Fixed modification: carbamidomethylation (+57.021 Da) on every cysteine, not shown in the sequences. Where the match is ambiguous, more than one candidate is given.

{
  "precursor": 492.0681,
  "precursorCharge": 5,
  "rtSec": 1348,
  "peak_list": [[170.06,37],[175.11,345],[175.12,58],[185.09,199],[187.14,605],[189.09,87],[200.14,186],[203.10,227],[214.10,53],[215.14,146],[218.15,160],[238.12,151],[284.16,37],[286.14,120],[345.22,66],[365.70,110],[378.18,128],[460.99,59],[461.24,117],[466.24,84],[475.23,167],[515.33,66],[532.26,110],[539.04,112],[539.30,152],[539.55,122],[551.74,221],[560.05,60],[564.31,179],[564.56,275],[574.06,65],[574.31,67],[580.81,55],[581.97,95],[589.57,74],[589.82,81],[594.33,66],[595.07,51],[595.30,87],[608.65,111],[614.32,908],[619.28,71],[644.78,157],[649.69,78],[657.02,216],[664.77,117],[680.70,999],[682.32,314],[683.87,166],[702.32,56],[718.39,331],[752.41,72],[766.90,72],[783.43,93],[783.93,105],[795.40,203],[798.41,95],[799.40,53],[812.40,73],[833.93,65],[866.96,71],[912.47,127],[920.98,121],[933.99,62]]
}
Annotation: 218.15 [y2], 378.18 [y3], 475.23 [y4], 238.12 [y4^2], 532.26 [y5], 619.28 [y6], 581.97 [y16^3], 920.98 [y17^2], 614.32 [y17^3], 657.02 [y18^3], 680.70 [y19^3], 718.39 [y20^3], 203.10 [b2], 200.14 [y2-H2O], 185.09 [b2-H2O], 286.14 [b3-H2O], 175.11 [a2], 187.14 [internal-TL-CO], 215.14 [internal-TL]
Best hit: TTTLAKPAIRPARPEFSSGPCAK (confidence 0.99)
Modifications: only the fixed ones
Chemical formula: C107H178N32O32S
Species: Caulobacter vibrioides
Measured neutral mass: 2455.304 Da

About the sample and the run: The sample was prepared from Caulobacter vibrioides. Conditions of this sample: strain: NA1000 derivative; material: cells; extract: anti-FLAG co-immunoprecipitation after formaldehyde crosslinking. The protein sample was treated with trypsin for digestion. Instrument used: Q Exactive Plus. Fragmentation used: HCD.